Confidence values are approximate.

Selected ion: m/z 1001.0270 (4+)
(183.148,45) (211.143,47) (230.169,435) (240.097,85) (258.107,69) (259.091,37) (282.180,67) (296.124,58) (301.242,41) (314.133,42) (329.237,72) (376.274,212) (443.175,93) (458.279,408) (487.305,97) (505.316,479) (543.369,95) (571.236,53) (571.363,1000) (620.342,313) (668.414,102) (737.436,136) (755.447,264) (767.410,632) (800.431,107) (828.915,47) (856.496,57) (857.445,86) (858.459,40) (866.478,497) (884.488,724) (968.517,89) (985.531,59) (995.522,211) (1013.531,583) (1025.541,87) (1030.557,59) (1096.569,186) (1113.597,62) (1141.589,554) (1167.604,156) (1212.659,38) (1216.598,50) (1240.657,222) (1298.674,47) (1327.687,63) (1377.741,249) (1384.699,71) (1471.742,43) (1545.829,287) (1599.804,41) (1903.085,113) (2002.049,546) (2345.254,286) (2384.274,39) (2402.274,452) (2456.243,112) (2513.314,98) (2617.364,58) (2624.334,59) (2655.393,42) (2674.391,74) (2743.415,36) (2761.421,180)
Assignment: [TMT6plex]-VELPSEEQVSGSQGPSEEK[TMT6plex]PAPLATEVFDEK[TMT6plex]
Reliability: firm, 99%
Not ruled out: none
Mods: a TMT 6/10/11-plex tag on the N-terminus, a TMT 6/10/11-plex tag on K19 and a TMT 6/10/11-plex tag on K31 | Molecular formula: C167[13C]12H285N38[15N]3O61 | Calculated mass: 4000.0773 Da | Precursor mass error: +0.4 ppm | Species: Homo sapiens | Observed mass: 4000.079 Da | Residues whose order the peaks leave open: P15-E18, P20-A21, P22-L23
Identified fragments: 376.274 is y1, 505.316 is y2, 620.342 is y3, 767.410 is y4, 866.478 is y5, 995.522 is y6, 1096.569 is y7, 1167.604 is y8, 1377.741 is y10, 1545.829 is y12, 1903.085 is y13, 2345.254 is y17, 2402.274 is y18, 2617.364 is y20, 2674.391 is y21, 2761.421 is y22, 329.237 is b1, 458.279 is b2, 571.363 is b3, 668.414 is b4, 755.447 is b5, 884.488 is b6, 1013.531 is b7, 1141.589 is b8, 1240.657 is b9, 1327.687 is b10, 1384.699 is b11, 1471.742 is b12, 1599.804 is b13, 2456.243 is b19, 2624.334 is b21, 487.305 is y2-H2O, 2384.274 is y18-H2O, 2513.314 is y19-NH3, 2743.415 is y22-H2O, 737.436 is b5-H2O, 301.242 is a1, 543.369 is a3, 856.496 is a6, 985.531 is a7, 1113.597 is a8, 1212.659 is a9, 183.148 is int(LP-CO), 211.143 is int(LP), 240.097 is int(EQ-H2O), 258.107 is int(EQ), 259.091 is int(EE), 282.180 is int(APL), 296.124 is int(PSE-H2O), 314.133 is int(PSE), 443.175 is int(PSEE), 571.236 is int(PSEEQ), 800.431 is int(PSEEK[TMT6plex]), 230.169 is tag ion

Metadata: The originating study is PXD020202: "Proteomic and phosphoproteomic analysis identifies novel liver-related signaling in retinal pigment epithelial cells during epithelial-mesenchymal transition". Derived from Homo sapiens. The sample: strain: hiPSC-derived retinal pigment epithelium (from IMR-90 fibroblast iPSCs); material: cells. Digestion enzyme: trypsin. The spectra were recorded on Q Exactive. Note that fragments of known charge are reported as if singly charged.